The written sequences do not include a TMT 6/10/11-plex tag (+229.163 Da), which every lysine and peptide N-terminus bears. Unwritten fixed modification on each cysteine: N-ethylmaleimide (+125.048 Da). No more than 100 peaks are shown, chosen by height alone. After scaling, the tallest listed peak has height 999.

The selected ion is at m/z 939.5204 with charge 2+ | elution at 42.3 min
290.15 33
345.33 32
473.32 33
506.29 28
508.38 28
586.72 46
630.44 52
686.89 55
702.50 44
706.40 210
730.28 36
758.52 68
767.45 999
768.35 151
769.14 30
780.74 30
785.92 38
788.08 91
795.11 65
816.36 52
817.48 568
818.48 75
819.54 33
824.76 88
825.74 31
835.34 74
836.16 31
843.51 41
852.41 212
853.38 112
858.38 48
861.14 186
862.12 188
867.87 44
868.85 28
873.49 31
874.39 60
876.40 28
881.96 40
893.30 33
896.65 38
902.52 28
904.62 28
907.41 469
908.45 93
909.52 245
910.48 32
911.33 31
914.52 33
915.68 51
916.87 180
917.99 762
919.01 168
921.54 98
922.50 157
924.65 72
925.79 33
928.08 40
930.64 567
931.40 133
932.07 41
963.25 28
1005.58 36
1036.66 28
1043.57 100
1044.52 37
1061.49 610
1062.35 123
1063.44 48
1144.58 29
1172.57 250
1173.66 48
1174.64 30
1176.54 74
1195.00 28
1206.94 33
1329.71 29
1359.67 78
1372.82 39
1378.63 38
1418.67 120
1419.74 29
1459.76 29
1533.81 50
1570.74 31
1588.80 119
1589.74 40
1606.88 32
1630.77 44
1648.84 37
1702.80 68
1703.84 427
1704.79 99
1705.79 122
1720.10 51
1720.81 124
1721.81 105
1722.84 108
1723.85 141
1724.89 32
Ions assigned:
- 767.45: y11++
- 1061.49: y9+
- 817.48: b3+
- 930.64: precursor-H2O++
- 1703.84: b11+
- 1172.57: b6+
- 852.41: b11++
- 706.40: y6+
- 1062.35: y9+ M+1
- 1588.80: b10+
- 1043.57: b5+
- 1704.79: b11+ M+1
- 818.48: b3+ M+1
- 1176.54: y10+
- 835.34: y7+
- 1533.81: y11+
- 1173.66: b6+ M+1
- 702.50: b2+
- 1589.74: b10+ M+1
- 1372.82: b8+
- 290.15: y2+
- 1570.74: b10-H2O+
- 836.16: y7+ M+1
- 1459.76: b9+
- 506.29: y4+
- 902.52: a4+
Best hit: DKDLIESLSEDR (prob. 0.99)
Mods: only the fixed ones | Chemical formula: C74[13C]8H138N18[15N]2O29 | Theoretical neutral mass: 1877.0148 Da | Precursor error: +6.1 ppm | Share of listed intensity explained: 45% | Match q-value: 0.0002 | Precursor neutral mass: 1877.026 Da | Order taken from the database: S7-L8

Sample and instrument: The sample was sourced from Mus musculus. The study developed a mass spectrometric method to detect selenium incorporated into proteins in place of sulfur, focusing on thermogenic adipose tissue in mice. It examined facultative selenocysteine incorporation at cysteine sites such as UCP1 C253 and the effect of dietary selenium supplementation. The enzyme used for digestion was trypsin. Fragmentation was carried out by CID, with LTQ Orbitrap Velos as the instrument. Fragment m/z values are accurate only to about 0.5.